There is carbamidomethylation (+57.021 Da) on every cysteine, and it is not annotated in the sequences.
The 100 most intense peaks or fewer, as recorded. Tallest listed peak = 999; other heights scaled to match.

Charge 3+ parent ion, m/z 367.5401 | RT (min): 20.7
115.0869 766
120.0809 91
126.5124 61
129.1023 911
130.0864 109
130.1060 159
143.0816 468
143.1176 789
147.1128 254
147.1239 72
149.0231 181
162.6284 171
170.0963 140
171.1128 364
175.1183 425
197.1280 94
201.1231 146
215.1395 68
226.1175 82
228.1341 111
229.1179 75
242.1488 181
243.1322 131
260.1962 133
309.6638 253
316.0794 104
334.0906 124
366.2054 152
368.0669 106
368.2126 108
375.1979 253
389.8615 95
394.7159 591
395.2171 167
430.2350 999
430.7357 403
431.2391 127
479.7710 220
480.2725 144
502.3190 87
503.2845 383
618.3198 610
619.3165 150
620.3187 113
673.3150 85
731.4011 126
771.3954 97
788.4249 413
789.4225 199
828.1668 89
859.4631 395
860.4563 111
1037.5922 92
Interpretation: AAVAGLDKAER 0.99
Modified residues: none
Molecular formula: C46H81N15O16
Precursor mass error: -0.1 ppm
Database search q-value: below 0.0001
Protein: Trifunctional purine biosynthetic protein adenosine-3 (GART, P22102)
Position in protein: 845-855
Taxon: Homo sapiens
Neutral mass: 1099.598 Da
Residues whose order the peaks leave open: D7-K8, A9-E10
Matched peaks: y8²⁺ (430.2350), internal AV-CO (143.1176), a2 (115.0869), y5 (618.3198), y7²⁺ (394.7159), b2 (143.0816), y1 (175.1183), y7 (788.4249), y8²⁺+i (430.7357), y8 (859.4631), internal AV (171.1128), y3 (375.1979), y5²⁺ (309.6638), y9²⁺ (479.7710), y7+i (789.4225), b3 (242.1488), y7²⁺+i (395.2171), internal LD-CO (201.1231), y9²⁺+i (480.2725), y8²⁺+2i (431.2391), y6 (731.4011), internal VAG (228.1341), y7-NH3 (771.3954), internal LD (229.1179)

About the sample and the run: Sampled organism(s): Homo sapiens. Peptides were generated by digestion with trypsin. MS2 spectra: HCD, acquired on Orbitrap Exploris 240.